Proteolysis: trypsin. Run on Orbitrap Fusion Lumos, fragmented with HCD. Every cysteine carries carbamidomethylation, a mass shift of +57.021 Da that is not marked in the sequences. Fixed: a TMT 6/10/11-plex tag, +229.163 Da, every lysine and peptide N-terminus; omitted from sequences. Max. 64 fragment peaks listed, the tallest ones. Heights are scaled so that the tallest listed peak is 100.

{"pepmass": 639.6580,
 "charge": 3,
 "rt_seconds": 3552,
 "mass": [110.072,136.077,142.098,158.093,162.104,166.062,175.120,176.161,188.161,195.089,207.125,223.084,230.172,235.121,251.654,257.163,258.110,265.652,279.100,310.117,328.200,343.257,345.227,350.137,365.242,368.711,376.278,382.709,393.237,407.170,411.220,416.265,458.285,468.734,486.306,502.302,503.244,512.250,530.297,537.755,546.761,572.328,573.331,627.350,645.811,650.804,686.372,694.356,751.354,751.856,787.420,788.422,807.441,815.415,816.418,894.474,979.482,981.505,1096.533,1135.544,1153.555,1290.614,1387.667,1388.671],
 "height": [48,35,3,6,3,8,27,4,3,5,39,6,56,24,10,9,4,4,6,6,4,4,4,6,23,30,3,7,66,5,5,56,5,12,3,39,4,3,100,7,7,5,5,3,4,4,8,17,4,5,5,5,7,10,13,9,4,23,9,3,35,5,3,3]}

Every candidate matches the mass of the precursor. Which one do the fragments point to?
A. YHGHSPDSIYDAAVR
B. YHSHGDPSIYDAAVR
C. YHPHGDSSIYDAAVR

C: YHPHGDSSIYDAAVR. Matched b and y ions per candidate: 12 for A, 12 for B and 21 for C.

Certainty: 0.99
Peak identities: [(175.120, "y1"), (345.227, "y3"), (416.265, "y4"), (694.356, "y6"), (807.441, "y7"), (894.474, "y8"), (981.505, "y9"), (1096.533, "y10"), (1153.555, "y11"), (1290.614, "y12"), (645.811, "y12^2"), (1387.667, "y13"), (393.237, "b1"), (530.297, "b2"), (265.652, "b2^2"), (627.350, "b3"), (382.709, "b4^2"), (411.220, "b5^2"), (468.734, "b6^2"), (512.250, "b7^2"), (751.354, "b11^2"), (158.093, "y1-17"), (257.163, "y2-17"), (328.200, "y3-17"), (1135.544, "y11-18"), (503.244, "b7-18^2"), (546.761, "b8-18^2"), (365.242, "a1"), (502.302, "a2"), (195.089, "int. HG"), (207.125, "int. HP-28"), (235.121, "int. HP"), (258.110, "int. DAA"), (279.100, "int. YD"), (310.117, "int. HGD"), (350.137, "int. YDA"), (407.170, "int. PHGD"), (110.072, "imm H"), (136.077, "imm Y"), (230.172, "intact tag"), (751.856, "b11^2 M+1"), (1388.671, "y13 M+1")]